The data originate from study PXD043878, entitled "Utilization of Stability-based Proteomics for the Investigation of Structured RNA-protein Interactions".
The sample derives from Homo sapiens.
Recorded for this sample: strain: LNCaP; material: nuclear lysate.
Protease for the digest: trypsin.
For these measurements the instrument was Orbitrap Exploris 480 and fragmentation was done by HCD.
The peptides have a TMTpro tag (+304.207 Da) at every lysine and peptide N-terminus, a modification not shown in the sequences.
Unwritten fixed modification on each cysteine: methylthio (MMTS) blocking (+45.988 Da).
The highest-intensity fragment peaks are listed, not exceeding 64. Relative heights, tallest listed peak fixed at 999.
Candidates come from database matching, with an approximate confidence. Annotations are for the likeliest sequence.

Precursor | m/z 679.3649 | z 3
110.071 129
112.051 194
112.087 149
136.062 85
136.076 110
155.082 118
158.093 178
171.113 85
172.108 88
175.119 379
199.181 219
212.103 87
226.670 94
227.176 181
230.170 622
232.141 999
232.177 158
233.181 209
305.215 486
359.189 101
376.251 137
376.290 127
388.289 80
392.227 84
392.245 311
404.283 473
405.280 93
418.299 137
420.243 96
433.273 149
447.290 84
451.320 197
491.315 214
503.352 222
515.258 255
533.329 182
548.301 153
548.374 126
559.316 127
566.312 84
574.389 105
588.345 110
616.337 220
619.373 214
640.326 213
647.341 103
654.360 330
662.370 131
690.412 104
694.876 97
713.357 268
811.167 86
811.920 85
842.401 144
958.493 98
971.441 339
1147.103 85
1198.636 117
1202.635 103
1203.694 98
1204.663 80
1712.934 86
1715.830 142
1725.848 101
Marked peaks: {"y1": 175.119, "y2": 232.141, "y5": 515.258, "y7": 713.357, "y8": 842.401, "y9": 971.441, "b1": 376.251, "b2": 447.290, "b5++": 533.329, "b7++": 662.370, "y1-NH3": 158.093, "KAD internal": 619.373, "AKAD internal": 690.412, "immonium R-NH3": 112.087, "whole tag": 305.215}
Interpretation: AAKADEEPTPADGR
Confidence: 99%
Modified residues: only the fixed ones
Molecular formula: C74[13C]14H144N20[15N]4O30
Monoisotopic mass: 2035.0831 Da
Precursor mass error: -5.0 ppm
Bonds covered: 8 of 13
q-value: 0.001
Taxon: Homo sapiens